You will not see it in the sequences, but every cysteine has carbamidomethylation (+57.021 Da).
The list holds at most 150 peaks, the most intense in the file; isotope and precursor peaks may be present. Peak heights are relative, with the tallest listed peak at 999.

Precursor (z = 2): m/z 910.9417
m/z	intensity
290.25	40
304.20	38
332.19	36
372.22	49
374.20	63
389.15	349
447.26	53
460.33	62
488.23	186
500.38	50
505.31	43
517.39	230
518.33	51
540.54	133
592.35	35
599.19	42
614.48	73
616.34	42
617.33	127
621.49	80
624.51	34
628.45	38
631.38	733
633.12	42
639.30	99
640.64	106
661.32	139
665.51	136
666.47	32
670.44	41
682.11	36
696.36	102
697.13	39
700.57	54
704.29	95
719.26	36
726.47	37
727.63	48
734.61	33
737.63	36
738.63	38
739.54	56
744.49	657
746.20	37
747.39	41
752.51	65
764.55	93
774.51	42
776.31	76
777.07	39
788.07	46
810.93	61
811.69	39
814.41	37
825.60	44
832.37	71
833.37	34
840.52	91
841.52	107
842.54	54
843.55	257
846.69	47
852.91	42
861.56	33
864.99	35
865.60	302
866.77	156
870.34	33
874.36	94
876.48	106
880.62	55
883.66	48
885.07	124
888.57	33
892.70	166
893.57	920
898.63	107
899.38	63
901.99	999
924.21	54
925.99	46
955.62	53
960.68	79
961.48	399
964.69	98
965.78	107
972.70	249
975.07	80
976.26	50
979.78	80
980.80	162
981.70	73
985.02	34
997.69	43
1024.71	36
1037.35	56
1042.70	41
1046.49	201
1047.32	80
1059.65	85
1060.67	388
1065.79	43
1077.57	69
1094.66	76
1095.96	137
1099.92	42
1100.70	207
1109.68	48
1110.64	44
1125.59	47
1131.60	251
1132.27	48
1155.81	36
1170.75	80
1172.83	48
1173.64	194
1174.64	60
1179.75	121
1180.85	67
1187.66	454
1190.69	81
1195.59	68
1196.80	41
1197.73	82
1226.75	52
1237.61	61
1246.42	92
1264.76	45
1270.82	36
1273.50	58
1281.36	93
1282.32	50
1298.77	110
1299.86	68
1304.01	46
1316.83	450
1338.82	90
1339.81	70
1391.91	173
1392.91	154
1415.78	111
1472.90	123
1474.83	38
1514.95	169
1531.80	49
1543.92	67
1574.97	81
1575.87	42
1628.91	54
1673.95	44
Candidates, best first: no confident match

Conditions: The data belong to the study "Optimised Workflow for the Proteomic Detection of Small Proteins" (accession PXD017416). Sample source (organism): Bacillus subtilis subsp. subtilis str. 168. Conditions of this sample: strain: 168 trp+; material: cells; extract: trypsin digest; method: LTQ Orbitrap Elite, CID. The digest was prepared with trypsin. Tandem mass spectra were obtained by CID. Fragments were measured at unit resolution, so match them within 0.5 m/z.